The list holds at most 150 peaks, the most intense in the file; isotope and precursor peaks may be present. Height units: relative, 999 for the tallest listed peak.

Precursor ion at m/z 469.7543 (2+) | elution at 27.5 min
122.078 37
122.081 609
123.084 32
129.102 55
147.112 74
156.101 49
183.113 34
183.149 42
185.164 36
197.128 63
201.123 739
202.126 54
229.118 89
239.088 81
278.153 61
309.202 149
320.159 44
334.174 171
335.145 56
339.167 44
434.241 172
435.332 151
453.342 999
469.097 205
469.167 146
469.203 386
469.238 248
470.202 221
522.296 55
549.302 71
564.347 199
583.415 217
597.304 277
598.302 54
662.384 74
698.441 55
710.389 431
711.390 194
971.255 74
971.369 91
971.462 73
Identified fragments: 147.112 y1+ +K, 278.153 y2+ +M, 434.241 y4+ +GV, 597.304 y5+ +Y, 710.389 y6+ +L, 229.118 b2+ +DI, 129.102 y1-H2O+, 201.123 a2+, 320.159 int YGV, 334.174 int LYG, 202.126 a2+ isotope, 598.302 y5+ isotope, 711.390 y6+ isotope
Shortlist:
1. DILYGVMK (0.99)
Modified residues: none; Molecular formula: C43H71N9O12S; Calculated mass: 937.4943 Da; Backbone bonds with an ion: 5 of 7; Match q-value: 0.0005; Protein's organism: Spironucleus salmonicida

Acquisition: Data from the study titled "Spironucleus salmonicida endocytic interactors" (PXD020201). The analysed material came from Spironucleus salmonicida. Conditions of this sample: extract: native anti-HA co-immunoprecipitation eluate. The enzyme used for digestion was trypsin. The data come from Orbitrap Fusion Lumos.